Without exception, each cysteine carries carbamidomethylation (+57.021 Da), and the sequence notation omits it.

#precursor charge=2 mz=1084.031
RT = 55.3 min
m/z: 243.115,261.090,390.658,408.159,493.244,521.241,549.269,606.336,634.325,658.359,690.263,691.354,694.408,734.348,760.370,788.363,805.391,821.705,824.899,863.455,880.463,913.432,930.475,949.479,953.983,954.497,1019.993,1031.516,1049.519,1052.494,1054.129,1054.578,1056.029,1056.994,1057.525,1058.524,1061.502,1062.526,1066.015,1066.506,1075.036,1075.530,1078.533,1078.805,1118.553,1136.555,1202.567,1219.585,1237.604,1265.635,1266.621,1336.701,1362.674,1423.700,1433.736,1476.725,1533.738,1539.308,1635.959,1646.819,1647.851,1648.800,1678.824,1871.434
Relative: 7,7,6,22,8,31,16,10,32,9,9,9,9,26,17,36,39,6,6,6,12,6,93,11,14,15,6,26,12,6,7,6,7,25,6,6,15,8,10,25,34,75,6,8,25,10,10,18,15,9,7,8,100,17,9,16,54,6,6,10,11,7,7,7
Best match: MEFLLGNPFSTPVGQCLEK - 99%
Modifications: only the fixed ones; Chemical formula: C97H151N23O29S2; Monoisotopic mass: 2166.0489 Da; Intensity explained: 70%; Observed mass: 2166.047 Da
Interpreted peaks: b2 = 261.09, b3 = 408.16, b4 = 521.24, y4 = 549.27, a5 = 606.34, b5 = 634.33, b6 = 691.35, y6 = 734.35, b7-NH3 = 788.36, b7 = 805.39, y16 2+ = 880.46, y8-NH3 = 913.43, y8 = 930.48, y17 2+ = 953.98, y9 = 1031.52, b9 = 1049.52, precursor-H2O 2+ = 1075.04, precursor-NH3 2+ = 1075.53, y10 = 1118.55, b10 = 1136.56, b11-H2O = 1219.59, b11 = 1237.60, y11 = 1265.64, y12 = 1362.67, b13 = 1433.74, y13 = 1476.73, y14 = 1533.74, y15 = 1646.82

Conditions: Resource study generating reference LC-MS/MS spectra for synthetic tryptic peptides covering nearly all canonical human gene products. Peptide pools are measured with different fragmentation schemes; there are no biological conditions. Sample conditions: run type: standard. For these spectra the fragmentation method was HCD. Sample: chemically synthesised peptides.